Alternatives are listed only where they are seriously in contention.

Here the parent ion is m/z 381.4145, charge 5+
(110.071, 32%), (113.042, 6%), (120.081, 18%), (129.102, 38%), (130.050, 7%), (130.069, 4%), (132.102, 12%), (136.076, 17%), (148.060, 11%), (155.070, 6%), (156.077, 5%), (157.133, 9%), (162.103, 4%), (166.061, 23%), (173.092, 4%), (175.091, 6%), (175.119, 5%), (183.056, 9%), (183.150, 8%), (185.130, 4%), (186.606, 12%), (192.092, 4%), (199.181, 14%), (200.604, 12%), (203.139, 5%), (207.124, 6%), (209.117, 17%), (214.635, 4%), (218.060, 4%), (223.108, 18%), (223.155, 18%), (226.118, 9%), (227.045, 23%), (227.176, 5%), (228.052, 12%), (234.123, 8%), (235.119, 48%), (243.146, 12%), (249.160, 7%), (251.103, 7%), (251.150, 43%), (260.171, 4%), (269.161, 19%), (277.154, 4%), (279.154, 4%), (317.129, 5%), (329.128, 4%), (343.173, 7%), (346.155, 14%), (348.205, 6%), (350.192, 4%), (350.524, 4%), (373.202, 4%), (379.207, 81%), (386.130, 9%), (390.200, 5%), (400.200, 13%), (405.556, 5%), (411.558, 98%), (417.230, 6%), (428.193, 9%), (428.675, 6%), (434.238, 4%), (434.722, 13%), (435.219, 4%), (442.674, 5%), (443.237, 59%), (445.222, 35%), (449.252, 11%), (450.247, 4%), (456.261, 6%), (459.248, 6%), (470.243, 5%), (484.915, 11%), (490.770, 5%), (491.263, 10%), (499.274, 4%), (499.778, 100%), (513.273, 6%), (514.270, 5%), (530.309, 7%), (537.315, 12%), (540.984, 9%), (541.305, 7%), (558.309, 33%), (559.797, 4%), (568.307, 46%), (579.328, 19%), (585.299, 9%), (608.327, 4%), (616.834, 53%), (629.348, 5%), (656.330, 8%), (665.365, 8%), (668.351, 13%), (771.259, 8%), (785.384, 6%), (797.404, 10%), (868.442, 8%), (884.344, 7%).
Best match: KNCVILPHIGSATHRTR, 0.99
PTMs: none
Theoretical neutral mass: 1902.0370 Da
Explained intensity: 58%
Bond coverage: 10 of 16
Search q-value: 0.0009
From protein: Glyoxylate reductase/hydroxypyruvate reductase (GRHPR, Q9UBQ7)
Protein positions: 286-302
Peak assignments: 499.778 y9^2 | 411.558 y11^3 | 379.207 y10^3 | 443.237 y8^2 | 616.834 y11^2 | 235.119 PH internal | 568.307 y10^2 | 251.150 HI internal | 445.222 b4 | 558.309 b5 | 110.071 imm H | 223.155 HI-28 internal | 346.155 b3 | 199.181 IL-28 internal | 434.722 y8-17^2 | 243.146 b2 | 449.252 y12^3 | 491.263 b14^3 | 226.118 b2-17 | 428.193 b4-17 | 868.442 y8-17 | 530.309 a5 | 207.124 PH-28 internal | 417.230 a4 | 348.205 LPH internal | 227.176 IL internal | 490.770 y9-18^2 | 175.119 y1 | 317.129 NCV internal | 218.060 NC internal | 559.797 y10-17^2 | 173.092 AT internal | 329.128 b3-17
Probably mixed in: ADRLEAAEMYRKA (4+), giving 343.173 b3 | 537.315 y4 | 585.299 b5 | 668.351 y5

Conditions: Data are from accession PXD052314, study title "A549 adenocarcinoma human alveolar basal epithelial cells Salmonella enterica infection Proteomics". Organisms in this study: Escherichia coli and Homo sapiens. Recorded for this sample: strain: A549; material: cells. No protease was used to prepare these peptides. The mass spectrometer used was Orbitrap Exploris 480, with HCD as the fragmentation method.